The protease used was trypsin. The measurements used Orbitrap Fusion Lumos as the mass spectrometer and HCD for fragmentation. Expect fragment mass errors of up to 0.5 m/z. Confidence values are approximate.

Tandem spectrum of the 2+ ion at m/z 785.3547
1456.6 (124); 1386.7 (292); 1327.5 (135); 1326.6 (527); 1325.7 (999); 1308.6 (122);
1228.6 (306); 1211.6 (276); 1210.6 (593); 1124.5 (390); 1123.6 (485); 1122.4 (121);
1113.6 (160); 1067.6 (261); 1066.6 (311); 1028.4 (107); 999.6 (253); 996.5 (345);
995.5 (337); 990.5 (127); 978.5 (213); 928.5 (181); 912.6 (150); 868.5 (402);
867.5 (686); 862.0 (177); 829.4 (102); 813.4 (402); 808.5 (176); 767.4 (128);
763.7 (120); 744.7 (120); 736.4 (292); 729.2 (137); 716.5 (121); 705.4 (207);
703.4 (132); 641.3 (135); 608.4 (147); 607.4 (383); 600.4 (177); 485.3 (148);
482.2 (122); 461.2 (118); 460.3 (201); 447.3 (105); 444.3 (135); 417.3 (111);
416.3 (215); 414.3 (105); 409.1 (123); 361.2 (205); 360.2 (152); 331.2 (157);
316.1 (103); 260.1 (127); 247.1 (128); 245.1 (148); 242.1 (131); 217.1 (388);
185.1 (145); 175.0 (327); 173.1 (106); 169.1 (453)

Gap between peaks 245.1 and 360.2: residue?
The peaks are 115.1 apart, matching aspartate (D) with residue mass 115.0.

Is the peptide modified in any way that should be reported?
The answer is no.

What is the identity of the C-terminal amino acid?
R, that is, arginine.

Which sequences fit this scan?
LMDSGAQMEFVADR (prob. 0.99)

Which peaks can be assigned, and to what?
y_1 +R = 175.0; y_3 +AD = 361.2; y_4 +V = 460.3; y_5 +F = 607.4; y_6 +E = 736.4; y_7 +M = 867.5; y_8 +Q = 995.5; y_9 +A = 1066.6; y_10 +G = 1123.6; y_11 +S = 1210.6; y_12 +D = 1325.7; y_13 +M = 1456.6; b_2 +LM = 245.1; b_3 +D = 360.2; b_4 +S = 447.3; b_7 +GAQ = 703.4; y_8-17 = 978.5; y_12-17 = 1308.6; a_2 = 217.1; y_5 iso1 = 608.4; y_7 iso1 = 868.5; y_9 iso1 = 1067.6; y_10 iso1 = 1124.5; y_11 iso1 = 1211.6; y_12 iso1 = 1326.6